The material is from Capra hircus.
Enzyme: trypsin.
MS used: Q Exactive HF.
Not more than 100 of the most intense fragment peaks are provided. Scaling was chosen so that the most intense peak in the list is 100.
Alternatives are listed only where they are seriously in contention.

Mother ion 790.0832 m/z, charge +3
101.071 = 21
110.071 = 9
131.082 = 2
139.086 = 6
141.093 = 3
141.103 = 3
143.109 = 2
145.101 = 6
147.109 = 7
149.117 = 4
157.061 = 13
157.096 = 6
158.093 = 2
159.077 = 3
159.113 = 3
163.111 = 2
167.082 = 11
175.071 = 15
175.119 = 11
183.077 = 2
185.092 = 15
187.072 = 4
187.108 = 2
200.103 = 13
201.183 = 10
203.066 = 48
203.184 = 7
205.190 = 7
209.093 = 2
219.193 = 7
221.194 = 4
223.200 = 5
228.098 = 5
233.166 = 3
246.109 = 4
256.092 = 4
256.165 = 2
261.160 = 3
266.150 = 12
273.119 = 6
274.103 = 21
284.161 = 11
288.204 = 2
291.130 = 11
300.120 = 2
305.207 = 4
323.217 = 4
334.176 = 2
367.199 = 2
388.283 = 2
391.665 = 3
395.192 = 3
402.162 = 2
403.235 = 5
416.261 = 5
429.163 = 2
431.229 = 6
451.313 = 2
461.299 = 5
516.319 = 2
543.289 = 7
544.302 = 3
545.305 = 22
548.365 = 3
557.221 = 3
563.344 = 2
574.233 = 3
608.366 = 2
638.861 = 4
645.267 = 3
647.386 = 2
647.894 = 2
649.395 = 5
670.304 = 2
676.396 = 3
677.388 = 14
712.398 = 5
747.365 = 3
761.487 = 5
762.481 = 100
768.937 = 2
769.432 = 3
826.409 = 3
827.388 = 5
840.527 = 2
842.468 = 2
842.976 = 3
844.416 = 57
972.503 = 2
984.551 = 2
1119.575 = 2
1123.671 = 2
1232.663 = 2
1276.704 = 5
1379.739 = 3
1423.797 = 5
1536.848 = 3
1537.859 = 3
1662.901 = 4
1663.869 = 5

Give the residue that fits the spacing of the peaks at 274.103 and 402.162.
A gap of 128.059 fits glutamine (Q), residue mass 128.059.

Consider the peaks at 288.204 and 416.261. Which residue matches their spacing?
The two peaks differ by 128.057; this matches glutamine (Q), residue mass 128.059.

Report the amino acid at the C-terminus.
Arginine, i.e. R.

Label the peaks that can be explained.
175.119: y1; 288.204: y2; 416.261: y3; 545.305: y4; 747.365: y6; 844.416: y7; 1276.704: y8; 638.861: y8(2+); 1423.797: y9; 712.398: y9(2+); 768.937: y10(2+); 842.468: y11(2+); 203.066: b2; 274.103: b3; 402.162: b4; 158.093: y1-NH3; 826.409: y7-H2O; 827.388: y7-NH3; 256.092: b3-H2O; 175.071: a2; 246.109: a3; 266.150: int PSV-H2O; 284.161: int PSV; 300.120: int PSD; 334.176: int SVF; 429.163: int PSDE; 431.229: int PSVF; 557.221: int PSDEQ; 670.304: int PSDEQL; 840.527: int FLFK[+304.2054]; 101.071: immonium Q; 769.432: y10(2+) 13C; 842.976: y11(2+) 13C

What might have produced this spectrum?
SDAQPSVFLFK[+304.2054]PSDEQLR
Match probability: 99%
Runners-up: none

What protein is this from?
Ig-like domain-containing protein (A0A8C2NQS3), residues 118 to 135.